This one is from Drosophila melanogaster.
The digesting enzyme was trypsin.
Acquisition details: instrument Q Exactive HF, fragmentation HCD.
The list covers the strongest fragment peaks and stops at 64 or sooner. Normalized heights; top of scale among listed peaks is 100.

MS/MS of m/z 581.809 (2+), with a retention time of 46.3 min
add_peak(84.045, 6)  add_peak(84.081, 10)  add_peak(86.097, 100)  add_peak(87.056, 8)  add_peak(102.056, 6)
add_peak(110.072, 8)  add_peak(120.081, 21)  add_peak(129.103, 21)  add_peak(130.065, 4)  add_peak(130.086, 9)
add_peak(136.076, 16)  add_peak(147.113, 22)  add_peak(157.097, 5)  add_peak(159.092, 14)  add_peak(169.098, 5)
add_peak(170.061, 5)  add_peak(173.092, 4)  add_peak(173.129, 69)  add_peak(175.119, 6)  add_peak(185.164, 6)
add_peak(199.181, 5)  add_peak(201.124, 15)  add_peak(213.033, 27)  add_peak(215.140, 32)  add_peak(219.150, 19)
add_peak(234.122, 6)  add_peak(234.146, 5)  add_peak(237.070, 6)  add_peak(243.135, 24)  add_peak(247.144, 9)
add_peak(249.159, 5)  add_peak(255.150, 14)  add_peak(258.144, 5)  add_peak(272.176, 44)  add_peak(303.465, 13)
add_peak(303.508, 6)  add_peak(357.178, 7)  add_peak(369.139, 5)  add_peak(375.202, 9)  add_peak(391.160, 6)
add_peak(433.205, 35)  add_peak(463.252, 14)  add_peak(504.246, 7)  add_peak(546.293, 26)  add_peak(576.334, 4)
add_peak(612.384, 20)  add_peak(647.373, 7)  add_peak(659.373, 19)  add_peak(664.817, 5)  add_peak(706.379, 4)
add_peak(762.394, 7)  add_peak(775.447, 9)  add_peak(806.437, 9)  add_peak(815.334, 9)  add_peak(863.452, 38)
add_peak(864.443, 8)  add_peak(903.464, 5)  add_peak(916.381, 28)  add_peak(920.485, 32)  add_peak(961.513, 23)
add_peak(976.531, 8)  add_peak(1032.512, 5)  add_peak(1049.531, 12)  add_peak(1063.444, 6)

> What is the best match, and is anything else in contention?
IENFLIGNDK (high, 99%)

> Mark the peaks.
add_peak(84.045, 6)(imm(E-H2O))  add_peak(84.081, 10)(imm(K-NH3))  add_peak(86.097, 100)(imm(L/I))  add_peak(87.056, 8)(imm(N))  add_peak(102.056, 6)(imm(E))
add_peak(110.072, 8)(none)  add_peak(120.081, 21)(imm(F))  add_peak(129.103, 21)(y1-H2O)  add_peak(130.065, 4)(none)  add_peak(130.086, 9)(y1-NH3)
add_peak(136.076, 16)(none)  add_peak(147.113, 22)(y1)  add_peak(157.097, 5)(none)  add_peak(159.092, 14)(none)  add_peak(169.098, 5)(none)
add_peak(170.061, 5)(none)  add_peak(173.092, 4)(none)  add_peak(173.129, 69)(none)  add_peak(175.119, 6)(none)  add_peak(185.164, 6)(none)
add_peak(199.181, 5)(none)  add_peak(201.124, 15)(none)  add_peak(213.033, 27)(none)  add_peak(215.140, 32)(a2)  add_peak(219.150, 19)(none)
add_peak(234.122, 6)(none)  add_peak(234.146, 5)(none)  add_peak(237.070, 6)(none)  add_peak(243.135, 24)(b2)  add_peak(247.144, 9)(none)
add_peak(249.159, 5)(none)  add_peak(255.150, 14)(none)  add_peak(258.144, 5)(none)  add_peak(272.176, 44)(none)  add_peak(303.465, 13)(none)
add_peak(303.508, 6)(none)  add_peak(357.178, 7)(b3)  add_peak(369.139, 5)(none)  add_peak(375.202, 9)(int(NFL))  add_peak(391.160, 6)(int(ENF))
add_peak(433.205, 35)(y4)  add_peak(463.252, 14)(none)  add_peak(504.246, 7)(b4)  add_peak(546.293, 26)(y5)  add_peak(576.334, 4)(none)
add_peak(612.384, 20)(none)  add_peak(647.373, 7)(none)  add_peak(659.373, 19)(y6)  add_peak(664.817, 5)(none)  add_peak(706.379, 4)(none)
add_peak(762.394, 7)(none)  add_peak(775.447, 9)(none)  add_peak(806.437, 9)(y7)  add_peak(815.334, 9)(none)  add_peak(863.452, 38)(none)
add_peak(864.443, 8)(none)  add_peak(903.464, 5)(y8-NH3)  add_peak(916.381, 28)(none)  add_peak(920.485, 32)(y8)  add_peak(961.513, 23)(none)
add_peak(976.531, 8)(none)  add_peak(1032.512, 5)(none)  add_peak(1049.531, 12)(y9)  add_peak(1063.444, 6)(none)

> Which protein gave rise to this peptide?
Cyclin-G-associated kinase (aux, Q9VMY8), residues 183 to 192.

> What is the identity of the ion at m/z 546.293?
m/z 546.293 is labelled y5, which refers to the last 5 residues (IGNDK), charge 1+.

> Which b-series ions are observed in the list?
b2, b3 and b4.

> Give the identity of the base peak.
You are looking at imm(L/I) at m/z 86.097, which corresponds to the immonium ion of leucine or isoleucine.